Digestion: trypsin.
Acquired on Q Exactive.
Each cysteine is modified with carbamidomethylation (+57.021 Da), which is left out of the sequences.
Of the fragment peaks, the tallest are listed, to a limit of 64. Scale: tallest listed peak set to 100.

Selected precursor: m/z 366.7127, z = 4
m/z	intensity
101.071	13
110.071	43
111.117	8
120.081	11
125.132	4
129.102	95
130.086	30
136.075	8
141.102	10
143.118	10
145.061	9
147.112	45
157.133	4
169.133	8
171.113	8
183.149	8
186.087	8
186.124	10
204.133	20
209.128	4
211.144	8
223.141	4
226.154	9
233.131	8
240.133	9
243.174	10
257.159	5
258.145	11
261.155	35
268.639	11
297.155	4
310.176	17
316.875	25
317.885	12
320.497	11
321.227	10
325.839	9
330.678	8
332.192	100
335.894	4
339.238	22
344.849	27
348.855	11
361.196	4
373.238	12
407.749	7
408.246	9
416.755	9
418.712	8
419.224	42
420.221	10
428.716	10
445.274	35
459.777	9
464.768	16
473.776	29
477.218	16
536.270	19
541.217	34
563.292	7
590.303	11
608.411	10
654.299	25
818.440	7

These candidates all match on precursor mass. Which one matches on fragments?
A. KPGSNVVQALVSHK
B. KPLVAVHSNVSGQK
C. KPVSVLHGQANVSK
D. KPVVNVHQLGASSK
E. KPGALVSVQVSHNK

B (KPLVAVHSNVSGQK). b and y ions matched: 2 for A, 10 for B, 3 for C, 2 for D and 3 for E.

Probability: 0.99
Peak annotations:
101.07,immonium Q
110.07,immonium H
129.10,y1-H2O
130.09,y1-NH3
143.12,internal-VA-CO
145.06,internal-SG
147.11,y1
171.11,internal-VA
186.09,internal-GQ
209.13,b2-NH3
211.14,b4-NH3++
226.15,b2
257.16,y2-H2O
258.15,y2-NH3
321.23,b3-H2O
332.19,y3
339.24,b3
373.24,b7++
407.75,b8-H2O++
408.25,b8-NH3++
416.76,b8++
419.22,y4
428.72,y8++
464.77,b9-H2O++
473.78,b9++
608.41,b6
Apparently also in the isolation window: M[Oxidation]GHAGAIIAGGK, charge 3, m/z 366.86; its peaks: y2 204.13, y3 261.16, y5 445.27, b6 541.22, b7 654.30